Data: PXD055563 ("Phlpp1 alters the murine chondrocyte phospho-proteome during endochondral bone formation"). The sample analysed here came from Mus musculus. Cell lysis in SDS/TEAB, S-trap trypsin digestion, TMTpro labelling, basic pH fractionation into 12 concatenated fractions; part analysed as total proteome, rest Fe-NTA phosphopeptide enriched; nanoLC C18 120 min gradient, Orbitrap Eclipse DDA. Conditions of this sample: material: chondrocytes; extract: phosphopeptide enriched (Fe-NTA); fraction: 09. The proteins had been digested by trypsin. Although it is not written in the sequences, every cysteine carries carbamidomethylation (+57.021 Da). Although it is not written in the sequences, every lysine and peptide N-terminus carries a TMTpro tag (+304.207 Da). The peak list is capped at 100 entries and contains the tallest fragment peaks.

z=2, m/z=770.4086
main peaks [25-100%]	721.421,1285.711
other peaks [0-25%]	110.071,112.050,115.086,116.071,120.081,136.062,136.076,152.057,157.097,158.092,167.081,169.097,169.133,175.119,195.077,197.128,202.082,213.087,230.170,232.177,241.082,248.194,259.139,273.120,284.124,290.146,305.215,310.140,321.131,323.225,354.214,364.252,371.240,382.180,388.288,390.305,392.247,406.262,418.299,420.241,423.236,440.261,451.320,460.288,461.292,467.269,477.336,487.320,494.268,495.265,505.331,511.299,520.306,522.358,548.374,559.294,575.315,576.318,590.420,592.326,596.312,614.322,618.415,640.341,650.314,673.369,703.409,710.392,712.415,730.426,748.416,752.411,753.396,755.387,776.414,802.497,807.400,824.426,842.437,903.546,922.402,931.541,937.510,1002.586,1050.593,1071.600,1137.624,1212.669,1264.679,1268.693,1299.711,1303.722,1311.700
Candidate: SILPSEAS[Phospho]PVR (near certain)
Calculated mass: 1538.8030 Da
Precursor mass error: -0.2 ppm
Explained intensity: 41%
Source protein: Putative Polycomb group protein ASXL2 (Asxl2, Q8BZ32)
Location: 366-376
Taxon: Mus musculus
Peak assignments: 721.421 is parent-H3PO4++, 175.119 is y1, 618.415 is b3, 371.240 is y3, 824.426 is y8-H3PO4, 505.331 is b2, 392.247 is b1, 511.299 is y5-H3PO4, 305.215 is intact tag, 937.510 is y9-H3PO4, 931.541 is b6, 1071.600 is b8-H3PO4, 1050.593 is y10-H3PO4, 158.092 is y1-NH3, 477.336 is a2, 354.214 is y3-NH3, 364.252 is a1, 640.341 is y6-H3PO4, 802.497 is b5, 590.420 is a3, 487.320 is b2-H2O, 440.261 is y4-H3PO4, 903.546 is a6, 1002.586 is b7, 922.402 is y8